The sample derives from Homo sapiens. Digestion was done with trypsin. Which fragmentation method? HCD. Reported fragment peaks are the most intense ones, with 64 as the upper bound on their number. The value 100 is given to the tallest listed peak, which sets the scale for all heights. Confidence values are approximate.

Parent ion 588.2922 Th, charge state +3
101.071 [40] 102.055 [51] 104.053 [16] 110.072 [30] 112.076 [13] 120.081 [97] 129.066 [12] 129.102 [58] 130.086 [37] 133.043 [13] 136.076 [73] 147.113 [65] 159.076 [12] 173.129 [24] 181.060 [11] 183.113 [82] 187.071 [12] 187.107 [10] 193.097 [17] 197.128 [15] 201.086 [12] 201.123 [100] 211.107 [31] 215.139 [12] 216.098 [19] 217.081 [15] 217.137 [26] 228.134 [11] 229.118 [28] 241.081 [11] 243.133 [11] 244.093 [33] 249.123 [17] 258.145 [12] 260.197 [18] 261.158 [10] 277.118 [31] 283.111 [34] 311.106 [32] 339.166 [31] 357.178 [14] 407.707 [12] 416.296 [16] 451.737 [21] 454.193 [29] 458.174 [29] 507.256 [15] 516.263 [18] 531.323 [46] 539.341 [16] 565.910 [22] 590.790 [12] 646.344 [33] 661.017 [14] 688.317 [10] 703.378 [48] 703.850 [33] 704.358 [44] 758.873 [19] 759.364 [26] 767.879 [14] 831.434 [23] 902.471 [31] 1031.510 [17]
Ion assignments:
147.113 y1
260.197 y2
416.296 y3
531.323 y4
646.344 y5
703.378 y6
831.434 y7
902.471 y8
451.737 y8(2+)
1031.510 y9
516.263 y9(2+)
703.850 y12(2+)
767.879 y13(2+)
229.118 b2
357.178 b3
129.102 y1-H2O
130.086 y1-NH3
407.707 y7-NH3(2+)
507.256 y9-H2O(2+)
758.873 y13-H2O(2+)
759.364 y13-NH3(2+)
211.107 b2-H2O
339.166 b3-H2O
454.193 b4-H2O
102.055 a1
201.123 a2
201.086 internal EA
216.098 internal QD-CO
228.134 internal VQ
244.093 internal QD
249.123 internal FE-CO
261.158 internal LF
277.118 internal FE
101.071 imm Q
120.081 imm F
704.358 y12(2+) iso1
ID: EVQDLFEAQGN[Deamidated]DRLK
Estimated confidence: 0.99
Alternative assignments: none found
Mods: deamidation on N11; Chemical formula: C75H119N21O28; Monoisotopic mass: 1761.8533 Da; Precursor mass error: +0.8 ppm; Share of listed intensity explained: 66%; From protein: Protein unc-45 homolog A (UNC45A, Q9H3U1); Measured neutral mass: 1761.855 Da